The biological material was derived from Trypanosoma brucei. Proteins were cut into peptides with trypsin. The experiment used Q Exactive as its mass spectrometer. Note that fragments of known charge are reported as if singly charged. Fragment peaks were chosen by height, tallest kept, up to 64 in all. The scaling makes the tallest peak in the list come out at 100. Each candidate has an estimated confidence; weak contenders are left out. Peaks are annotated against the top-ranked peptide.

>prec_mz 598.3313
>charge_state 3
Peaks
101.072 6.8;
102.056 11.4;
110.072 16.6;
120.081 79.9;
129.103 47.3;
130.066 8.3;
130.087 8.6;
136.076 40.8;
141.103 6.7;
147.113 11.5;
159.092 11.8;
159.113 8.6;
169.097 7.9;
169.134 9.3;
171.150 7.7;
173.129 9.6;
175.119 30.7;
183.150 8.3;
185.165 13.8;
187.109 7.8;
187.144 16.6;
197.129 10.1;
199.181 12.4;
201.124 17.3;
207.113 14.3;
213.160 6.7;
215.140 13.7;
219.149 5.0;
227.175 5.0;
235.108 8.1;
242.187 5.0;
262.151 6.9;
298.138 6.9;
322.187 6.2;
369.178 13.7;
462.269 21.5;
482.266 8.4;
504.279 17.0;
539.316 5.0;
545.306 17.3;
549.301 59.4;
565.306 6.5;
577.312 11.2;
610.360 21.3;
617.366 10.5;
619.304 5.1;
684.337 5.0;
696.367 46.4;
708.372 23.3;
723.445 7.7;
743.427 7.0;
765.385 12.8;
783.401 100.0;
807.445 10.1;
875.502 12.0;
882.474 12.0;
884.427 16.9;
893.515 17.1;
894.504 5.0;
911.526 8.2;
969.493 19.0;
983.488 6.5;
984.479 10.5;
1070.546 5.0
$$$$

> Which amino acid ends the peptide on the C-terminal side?
That is arginine (R).

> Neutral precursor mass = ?
Multiplying (m/z − 1.00728) by 3 gives a neutral mass of 1791.972 Da.

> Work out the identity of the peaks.
y1 175.119
y2 262.151
y4 462.269
y5 549.301
y6 696.367
y7 783.401
y8 882.474
y9 969.493
y10 1070.546
b2 242.187
b5 539.316
b6 610.360
b7 723.445
b9 911.526
y7-H2O 765.385
b4-NH3++ 197.129
b8-NH3 807.445
b9-H2O 893.515
b9-NH3 894.504
internal-PA-CO 141.103
internal-SV-CO 159.113
internal-PA 169.097
internal-SI-CO 173.129
internal-SV 187.109
internal-LT-CO 187.144
internal-SI 201.124
internal-SF-CO 207.113
internal-LT 215.140
internal-SF 235.108
internal-PAE 298.138
internal-PAEA 369.178
internal-PAEAL 482.266
immonium E 102.056
immonium F 120.081

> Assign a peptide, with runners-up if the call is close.
KLPAEALTSVSFSSISR (99%)

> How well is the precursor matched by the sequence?
Calc. m/z 598.3316, error -0.6 ppm.